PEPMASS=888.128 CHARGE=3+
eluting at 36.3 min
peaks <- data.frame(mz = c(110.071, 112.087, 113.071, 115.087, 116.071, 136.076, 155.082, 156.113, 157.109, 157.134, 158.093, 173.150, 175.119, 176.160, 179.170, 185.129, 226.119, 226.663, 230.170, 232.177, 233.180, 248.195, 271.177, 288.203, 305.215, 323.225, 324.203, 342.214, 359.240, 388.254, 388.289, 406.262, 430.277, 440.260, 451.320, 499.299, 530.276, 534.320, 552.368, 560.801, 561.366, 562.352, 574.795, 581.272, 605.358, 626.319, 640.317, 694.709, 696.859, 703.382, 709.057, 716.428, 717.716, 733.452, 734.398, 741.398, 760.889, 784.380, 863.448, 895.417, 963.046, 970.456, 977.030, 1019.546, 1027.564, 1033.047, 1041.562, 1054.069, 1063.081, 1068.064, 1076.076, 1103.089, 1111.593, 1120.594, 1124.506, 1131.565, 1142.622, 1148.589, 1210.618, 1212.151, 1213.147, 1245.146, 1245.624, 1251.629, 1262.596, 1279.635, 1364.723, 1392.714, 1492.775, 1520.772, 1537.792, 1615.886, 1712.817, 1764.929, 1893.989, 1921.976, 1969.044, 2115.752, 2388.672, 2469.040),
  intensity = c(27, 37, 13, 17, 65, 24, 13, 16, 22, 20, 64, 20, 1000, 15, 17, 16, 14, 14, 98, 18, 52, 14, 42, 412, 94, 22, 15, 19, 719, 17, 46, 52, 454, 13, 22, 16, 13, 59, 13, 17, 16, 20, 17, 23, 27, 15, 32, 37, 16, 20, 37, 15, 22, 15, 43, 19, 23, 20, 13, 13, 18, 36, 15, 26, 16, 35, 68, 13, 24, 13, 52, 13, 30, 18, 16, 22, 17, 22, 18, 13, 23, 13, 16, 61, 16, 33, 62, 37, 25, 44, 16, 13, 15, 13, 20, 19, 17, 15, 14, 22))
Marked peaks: R-17 immonium = 112.087; y1-18 = 157.109; int(AI-28) = 157.134; y1-17 = 158.093; y1 = 175.119; int(AI) = 185.129; y2-17 = 271.177; y2 = 288.203; cleaved tag = 305.215; y3-17 = 342.214; y3 = 359.240; b1 = 406.262; y4 = 430.277; int(REMI) = 530.276; b2 = 534.320; int(QK(tmtpro)) = 561.366; int(K(tmtpro)E) = 562.352; b7^2 = 574.795; y5 = 581.272; b3 = 605.358; b8^2 = 640.317; b9^2 = 696.859; b4 = 734.398; b10^2 = 760.889; int(K(tmtpro)EC(triox)A) = 784.380; b5 = 863.448; b6 = 1019.546; b12-17^2 = 1033.047; b12^2 = 1041.562; a7 = 1120.594; b7-17 = 1131.565; y7 = 1142.622; b7 = 1148.589; a8 = 1251.629; b8-17 = 1262.596; b8 = 1279.635; a9 = 1364.723; b9 = 1392.714; a10 = 1492.775; b10 = 1520.772
Matches:
1) (tmtpro)-TQAEEREMIQK(tmtpro)EC(triox)AAIR	90%
Elemental formula: C97[13C]14H190N28[15N]4O38S2
Calculated mass: 2661.3711 Da
Intensity explained: 74%
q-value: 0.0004
Taxon: Homo sapiens
Residues the ladder does not order: K11-E12

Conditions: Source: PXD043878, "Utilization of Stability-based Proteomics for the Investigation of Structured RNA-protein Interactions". Taxonomy: Homo sapiens. Sample conditions: strain: LNCaP; material: nuclear lysate. The peptides result from digestion with trypsin. Fragmentation: HCD; instrument: Orbitrap Exploris 480.